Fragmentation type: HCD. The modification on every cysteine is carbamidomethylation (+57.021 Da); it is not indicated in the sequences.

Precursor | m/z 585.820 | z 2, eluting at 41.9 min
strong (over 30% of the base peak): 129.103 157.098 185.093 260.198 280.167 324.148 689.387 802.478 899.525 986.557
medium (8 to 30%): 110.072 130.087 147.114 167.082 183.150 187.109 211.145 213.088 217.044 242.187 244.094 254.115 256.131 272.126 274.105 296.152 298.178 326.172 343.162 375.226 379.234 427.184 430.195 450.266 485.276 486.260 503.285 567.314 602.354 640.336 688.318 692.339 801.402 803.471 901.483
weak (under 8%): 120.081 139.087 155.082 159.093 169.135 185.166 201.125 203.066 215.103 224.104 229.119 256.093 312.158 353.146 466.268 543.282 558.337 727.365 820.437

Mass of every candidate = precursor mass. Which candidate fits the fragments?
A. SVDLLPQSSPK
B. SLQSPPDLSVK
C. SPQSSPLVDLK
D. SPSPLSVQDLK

SPSPLSVQDLK, choice D.

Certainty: probable
Marked peaks:
m/z 689.387: y6
m/z 185.093: b2
m/z 899.525: y8
m/z 157.098: a2
m/z 260.198: y2
m/z 129.103: y1-H2O
m/z 986.557: y9
m/z 802.478: y7
m/z 280.167: int(SPL-H2O)
m/z 147.114: y1
m/z 183.150: int(PL-CO)
m/z 272.126: b3
m/z 640.336: int(PLSVQD)
m/z 602.354: y5
m/z 503.285: y4
m/z 450.266: y8^2
m/z 211.145: int(PL)
m/z 430.195: int(SVQD)
m/z 298.178: int(SPL)
m/z 130.087: y1-NH3
m/z 254.115: b3-H2O
m/z 244.094: int(QD)
m/z 187.109: int(SV)
m/z 485.276: y4-H2O
m/z 375.226: y3
m/z 486.260: y4-NH3
m/z 242.187: y2-H2O
m/z 167.082: b2-H2O
m/z 343.162: int(VQD)
m/z 201.125: int(LS)
m/z 229.119: int(DL)